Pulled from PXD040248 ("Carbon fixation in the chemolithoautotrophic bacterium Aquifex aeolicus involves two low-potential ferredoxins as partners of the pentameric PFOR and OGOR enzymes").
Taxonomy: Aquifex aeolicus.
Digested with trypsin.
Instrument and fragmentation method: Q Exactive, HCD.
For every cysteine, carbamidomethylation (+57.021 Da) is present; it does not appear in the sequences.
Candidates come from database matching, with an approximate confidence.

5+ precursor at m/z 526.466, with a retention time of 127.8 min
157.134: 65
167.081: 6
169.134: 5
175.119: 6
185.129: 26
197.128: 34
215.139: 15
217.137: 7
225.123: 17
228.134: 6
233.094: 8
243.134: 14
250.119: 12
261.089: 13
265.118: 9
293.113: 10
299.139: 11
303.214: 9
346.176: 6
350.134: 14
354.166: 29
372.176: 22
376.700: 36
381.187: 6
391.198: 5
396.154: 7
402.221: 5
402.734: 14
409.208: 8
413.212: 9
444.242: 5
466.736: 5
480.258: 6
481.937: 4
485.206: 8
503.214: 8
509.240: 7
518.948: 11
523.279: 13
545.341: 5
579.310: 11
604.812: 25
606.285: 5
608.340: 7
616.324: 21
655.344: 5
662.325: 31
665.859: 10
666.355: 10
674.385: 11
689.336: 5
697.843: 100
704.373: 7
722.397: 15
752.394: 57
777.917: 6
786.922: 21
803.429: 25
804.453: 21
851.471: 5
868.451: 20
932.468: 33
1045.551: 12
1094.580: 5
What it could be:
* ELEMLNYYELVHDKVPEIHEK: confident
Modifications: none
Monoisotopic mass: 2627.2941 Da
Share of listed intensity explained: 39%
Bond coverage: 13 of 20
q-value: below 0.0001
Protein match: Uncharacterized protein aq_1545 (aq_1545, O67499)
Protein's organism: Aquifex aeolicus
Order not shown by the fragments: E1-L2, L5-Y7, D13-K14, E17-I18, H19-K21
Peak assignments: 215.14 is a_2, 225.12 is b_2-H2O, 243.13 is b_2, 354.17 is b_3-H2O, 372.18 is b_3, 376.70 is y_6++, 381.19 is HDK internal, 391.20 is LNY internal, 413.21 is y_3, 444.24 is y_11+++, 480.26 is VHDK internal, 481.94 is y_12+++, 485.21 is b_4-H2O, 503.21 is b_4, 579.31 is y_14+++, 606.29 is PEIHE internal, 616.32 is y_10++, 655.34 is y_5, 665.86 is y_11++, 666.36 is y_11++ 13C, 722.40 is y_12++, 752.39 is y_6, 777.92 is y_13-H2O++, 786.92 is y_13++, 851.47 is y_7, 868.45 is y_14++, 1094.58 is y_9
Further peaks fit a co-eluting peptide: ALADYLEEELEKR/3 at m/z 526.94, with 175.12 is y_1, 185.13 is b_2, 303.21 is y_2, 545.34 is y_4, 674.39 is y_5, 803.43 is y_6, 932.47 is y_7, 1045.55 is y_8